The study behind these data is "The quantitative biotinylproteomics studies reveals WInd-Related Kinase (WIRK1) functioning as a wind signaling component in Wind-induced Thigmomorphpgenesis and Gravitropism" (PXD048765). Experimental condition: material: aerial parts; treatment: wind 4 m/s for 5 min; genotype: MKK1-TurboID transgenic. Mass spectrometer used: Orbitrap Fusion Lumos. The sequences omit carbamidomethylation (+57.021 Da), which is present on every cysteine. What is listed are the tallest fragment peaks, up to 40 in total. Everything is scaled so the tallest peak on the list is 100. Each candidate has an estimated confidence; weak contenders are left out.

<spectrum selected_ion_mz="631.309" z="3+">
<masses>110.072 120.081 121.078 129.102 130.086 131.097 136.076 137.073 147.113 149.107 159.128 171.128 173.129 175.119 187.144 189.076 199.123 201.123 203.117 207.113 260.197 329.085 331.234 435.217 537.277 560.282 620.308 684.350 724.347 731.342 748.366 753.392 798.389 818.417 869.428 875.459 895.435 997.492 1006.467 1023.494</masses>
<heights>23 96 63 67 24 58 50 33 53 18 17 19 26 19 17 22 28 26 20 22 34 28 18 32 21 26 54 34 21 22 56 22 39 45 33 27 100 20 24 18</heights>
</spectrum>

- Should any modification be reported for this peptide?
  None to report.

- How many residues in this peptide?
  16 residues long.

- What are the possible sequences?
  ALHTNFNAQFQCEALK - 99%

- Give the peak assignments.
  147.113 y(1), 260.197 y(2), 331.234 y(3), 620.308 y(5), 748.366 y(6), 895.435 y(7), 1023.494 y(8), 537.277 b(5), 684.350 b(6), 798.389 b(7), 869.428 b(8), 435.217 b(8)++, 997.492 b(9), 129.102 y(1)-H2O, 130.086 y(1)-NH3, 731.342 y(6)-NH3, 1006.467 y(8)-NH3, 203.117 b(4)-H2O++, 110.072 imm. H, 120.081 imm. F

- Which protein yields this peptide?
  Pantothenate kinase 2 (PANK2, Q8L5Y9), residues 856 to 871.

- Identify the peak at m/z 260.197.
  The signal at m/z 260.197 corresponds to y(2), namely the last 2 residues (LK), charge 1+.

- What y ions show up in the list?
  y1, y2, y3, y5, y6, y7 and y8.

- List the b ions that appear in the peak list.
  b5, b6, b7, b8 and b9.